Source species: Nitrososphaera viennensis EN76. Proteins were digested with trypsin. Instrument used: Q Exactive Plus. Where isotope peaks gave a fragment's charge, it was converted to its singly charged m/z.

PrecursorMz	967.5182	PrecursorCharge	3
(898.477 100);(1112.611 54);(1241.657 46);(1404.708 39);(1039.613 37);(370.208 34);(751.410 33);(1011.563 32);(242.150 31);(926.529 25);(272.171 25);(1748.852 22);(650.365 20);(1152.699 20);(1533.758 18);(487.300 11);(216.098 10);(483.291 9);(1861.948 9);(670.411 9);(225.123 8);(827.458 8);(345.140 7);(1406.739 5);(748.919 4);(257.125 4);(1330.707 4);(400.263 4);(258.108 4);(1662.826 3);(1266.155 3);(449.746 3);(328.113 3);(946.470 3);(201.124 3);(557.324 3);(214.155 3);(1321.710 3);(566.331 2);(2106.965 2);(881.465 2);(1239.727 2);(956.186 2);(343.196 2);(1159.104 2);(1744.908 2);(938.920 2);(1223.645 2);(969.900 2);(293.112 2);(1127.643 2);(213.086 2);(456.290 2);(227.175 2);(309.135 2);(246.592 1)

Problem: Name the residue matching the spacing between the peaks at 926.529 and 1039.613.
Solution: Gap 113.084: leucine or isoleucine (L/I), residue mass 113.084.

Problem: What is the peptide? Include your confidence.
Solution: IQQITKDVILSQEYETIFTYSKPR (99%)

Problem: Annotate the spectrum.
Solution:
* 201.124 = int(LS)
* 214.155 = a2
* 216.098 = int(SQ)
* 225.123 = b2-NH3
* 227.175 = int(IL)
* 242.150 = b2
* 257.125 = int(QQ)
* 258.108 = int(QE)
* 272.171 = y2
* 293.112 = int(EY)
* 343.196 = int(QIT)
* 345.140 = int(SQE)
* 370.208 = b3
* 400.263 = y3
* 449.746 = y7 2+
* 483.291 = b4
* 487.300 = y4
* 566.331 = b5-H2O
* 650.365 = y5
* 748.919 = b13 2+
* 751.410 = y6
* 827.458 = b7
* 898.477 = y7
* 926.529 = b8
* 1011.563 = y8
* 1039.613 = b9
* 1112.611 = y9
* 1152.699 = b10
* 1159.104 = y19 2+
* 1223.645 = y10-H2O
* 1239.727 = b11
* 1241.657 = y10
* 1266.155 = y21 2+
* 1404.708 = y11
* 1533.758 = y12
* 1748.852 = y14
* 1861.948 = y15

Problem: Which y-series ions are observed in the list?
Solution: y2, y3, y4, y5, y6, y7, y8, y9, y10, y11, y12, y14, y15, y19 and y21.

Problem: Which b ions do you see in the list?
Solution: b2, b3, b4, b7, b8, b9, b10, b11 and b13.